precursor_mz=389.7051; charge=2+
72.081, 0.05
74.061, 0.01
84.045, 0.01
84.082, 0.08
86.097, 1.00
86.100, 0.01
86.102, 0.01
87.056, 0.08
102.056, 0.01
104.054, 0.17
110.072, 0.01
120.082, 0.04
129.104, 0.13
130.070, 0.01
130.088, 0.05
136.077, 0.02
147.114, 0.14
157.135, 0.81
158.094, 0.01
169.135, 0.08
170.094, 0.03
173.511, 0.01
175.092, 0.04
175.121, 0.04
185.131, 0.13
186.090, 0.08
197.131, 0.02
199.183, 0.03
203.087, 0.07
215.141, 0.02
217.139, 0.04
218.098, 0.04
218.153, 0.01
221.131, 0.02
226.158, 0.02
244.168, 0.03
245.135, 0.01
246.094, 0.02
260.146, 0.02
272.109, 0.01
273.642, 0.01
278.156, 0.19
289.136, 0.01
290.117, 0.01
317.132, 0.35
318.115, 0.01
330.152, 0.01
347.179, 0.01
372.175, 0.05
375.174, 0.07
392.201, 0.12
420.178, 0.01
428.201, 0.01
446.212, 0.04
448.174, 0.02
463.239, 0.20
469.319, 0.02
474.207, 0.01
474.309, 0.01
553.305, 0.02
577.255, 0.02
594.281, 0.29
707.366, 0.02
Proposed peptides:
1. ALMANMK (prob. 99%)
Formula: C32H59N9O9S2
Share of listed intensity explained: 86%
Bonds covered: 6 of 6
Residues whose order the peaks leave open: none
Fragment assignments: immonium K-NH3 (84.082); immonium L/I (86.097); immonium N (87.056); immonium M (104.054); y1-H2O (129.104); y1-NH3 (130.088); y1 (147.114); a2 (157.135); int. AN-CO (158.094); int. MA-CO (175.092); b2 (185.131); int. AN (186.090); int. MA (203.087); int. LM-CO (217.139); int. NM-CO (218.098); int. LM (245.135); int. NM (246.094); y2-H2O (260.146); y2 (278.156); int. MAN (317.132); y3-NH3 (375.174); y3 (392.201); y4-NH3 (446.212); int. MANM (448.174); y4 (463.239); y5-NH3 (577.255); y5 (594.281); y6 (707.366)

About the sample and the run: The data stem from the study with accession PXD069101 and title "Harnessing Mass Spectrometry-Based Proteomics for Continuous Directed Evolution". The sample was obtained from Saccharomyces cerevisiae. Conditions of this sample: method: nano C18 LC, Orbitrap Fusion DDA, label-free. Digestion protease: trypsin. Precursors were fragmented using HCD.